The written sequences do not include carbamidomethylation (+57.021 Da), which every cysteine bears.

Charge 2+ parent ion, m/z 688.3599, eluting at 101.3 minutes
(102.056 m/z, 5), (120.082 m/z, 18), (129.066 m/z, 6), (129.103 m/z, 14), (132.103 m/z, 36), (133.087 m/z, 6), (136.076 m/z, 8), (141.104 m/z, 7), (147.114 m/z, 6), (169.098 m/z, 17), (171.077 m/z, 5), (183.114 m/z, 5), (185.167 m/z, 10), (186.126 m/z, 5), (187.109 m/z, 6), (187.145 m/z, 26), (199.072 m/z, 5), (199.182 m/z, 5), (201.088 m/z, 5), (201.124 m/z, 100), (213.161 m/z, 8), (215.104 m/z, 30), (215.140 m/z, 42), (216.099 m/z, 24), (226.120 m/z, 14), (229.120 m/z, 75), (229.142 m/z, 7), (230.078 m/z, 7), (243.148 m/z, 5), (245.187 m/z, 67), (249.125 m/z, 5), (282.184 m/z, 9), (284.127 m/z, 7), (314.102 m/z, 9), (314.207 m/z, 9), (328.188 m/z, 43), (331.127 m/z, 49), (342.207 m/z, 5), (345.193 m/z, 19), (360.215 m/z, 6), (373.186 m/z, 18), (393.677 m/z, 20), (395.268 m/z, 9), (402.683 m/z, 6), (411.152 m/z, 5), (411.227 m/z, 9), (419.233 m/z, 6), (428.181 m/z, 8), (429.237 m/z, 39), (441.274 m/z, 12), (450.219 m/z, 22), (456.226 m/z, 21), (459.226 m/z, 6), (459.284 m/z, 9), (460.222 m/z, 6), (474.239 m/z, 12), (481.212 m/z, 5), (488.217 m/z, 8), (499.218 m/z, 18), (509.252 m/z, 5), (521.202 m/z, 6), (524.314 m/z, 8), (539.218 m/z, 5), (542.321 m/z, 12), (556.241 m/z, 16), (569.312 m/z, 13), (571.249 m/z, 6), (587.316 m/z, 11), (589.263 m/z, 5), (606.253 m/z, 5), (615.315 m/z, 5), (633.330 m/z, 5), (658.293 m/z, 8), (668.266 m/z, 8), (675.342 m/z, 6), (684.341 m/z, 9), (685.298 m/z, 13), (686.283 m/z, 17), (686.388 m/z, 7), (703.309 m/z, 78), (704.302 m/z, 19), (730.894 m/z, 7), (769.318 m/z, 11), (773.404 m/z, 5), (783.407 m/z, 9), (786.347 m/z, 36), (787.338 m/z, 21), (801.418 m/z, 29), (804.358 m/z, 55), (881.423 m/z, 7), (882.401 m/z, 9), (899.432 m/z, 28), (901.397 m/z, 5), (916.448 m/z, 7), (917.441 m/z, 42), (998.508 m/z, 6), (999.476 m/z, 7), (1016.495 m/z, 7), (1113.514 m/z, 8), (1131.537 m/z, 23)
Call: TNDPAGFTIVDLL (99%)
Modifications: none; Elemental formula: C62H98N14O21; Cleavages seen: 11 of 12; Observed mass: 1374.705 Da; Peptide ends: one end was not made by the enzyme
Fragment assignments: y1 132.103 | y2 245.187 | y3 360.215 | y4 459.284 | b2 216.099 | b3 331.127 | b4 428.181 | b5 499.218 | b6 556.241 | b7 703.309 | b8 804.358 | b9 917.441 | b11 1131.537 | y3-H2O 342.207 | y4-H2O 441.274 | b2-NH3 199.072 | b3-NH3 314.102 | b4-NH3 411.152 | b5-H2O 481.212 | b6-NH3 539.218 | b7-H2O 685.298 | b7-NH3 686.283 | b8-H2O 786.347 | b9-H2O 899.432 | b10-H2O 998.508 | b10-NH3 999.476 | int(AG) 129.066 | int(PA-CO) 141.104 | int(PA) 169.098 | int(IV-CO) 185.167 | int(VD-CO) 187.109 | int(TI-CO) 187.145 | int(DL-CO) 201.124 | int(IV) 213.161 | int(VD) 215.104 | int(TI) 215.140 | int(PAG) 226.120 | int(DL) 229.120 | int(ND) 230.078 | int(FT) 249.125 | int(DPA) 284.127 | int(TIV) 314.207 | int(IVD) 328.188 | int(PAGF) 373.186 | int(GFTI) 419.233 | int(TIVD) 429.237 | int(PAGFT) 474.239 | immonium F 120.082

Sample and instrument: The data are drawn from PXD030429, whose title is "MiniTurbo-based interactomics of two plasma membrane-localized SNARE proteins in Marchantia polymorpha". In terms of species, the sample is from Marchantia polymorpha. Proteins were cut into peptides with trypsin. Fragmentation was carried out by HCD, with Q Exactive as the instrument.